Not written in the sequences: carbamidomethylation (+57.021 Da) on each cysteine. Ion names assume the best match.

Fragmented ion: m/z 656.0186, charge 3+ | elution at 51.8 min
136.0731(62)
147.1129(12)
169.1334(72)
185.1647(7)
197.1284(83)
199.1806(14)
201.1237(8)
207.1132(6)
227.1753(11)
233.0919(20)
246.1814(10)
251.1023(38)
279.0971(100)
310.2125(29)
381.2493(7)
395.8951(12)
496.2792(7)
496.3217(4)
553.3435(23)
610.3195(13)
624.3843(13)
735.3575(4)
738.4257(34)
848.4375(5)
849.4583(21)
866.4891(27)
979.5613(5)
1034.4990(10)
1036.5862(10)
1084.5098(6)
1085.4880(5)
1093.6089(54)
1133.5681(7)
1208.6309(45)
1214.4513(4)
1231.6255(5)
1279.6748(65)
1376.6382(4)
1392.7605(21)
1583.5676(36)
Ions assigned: 147.1129 y1, 246.1814 y2, 496.3217 y4, 553.3435 y5, 624.3843 y6, 738.4257 y7, 866.4891 y8, 979.5613 y9, 1036.5862 y10, 1093.6089 y11, 1208.6309 y12, 1279.6748 y13, 1392.7605 y14, 279.0971 b2, 849.4583 y8-NH3, 251.1023 a2, 169.1334 int VP-CO, 197.1284 int VP, 310.2125 int PVI, 381.2493 int PVIA, 496.2792 int PVIAD, 136.0731 imm(Y)
Best candidate: YDVPVIADGGIQNAGHIVK
Confidence: high
Alternative assignments: nothing close
Monoisotopic mass: 1965.0320 Da; Precursor error: +1.0 ppm; Explained intensity: 81%; Cleavages seen: 14 of 18; Measured neutral mass: 1965.034 Da

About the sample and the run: Material from Schistosoma mansoni was analysed. Recorded for this sample: material: esophageal fragment; time: adult, 45 days after mouse infection. The peptides come from proteins digested with trypsin.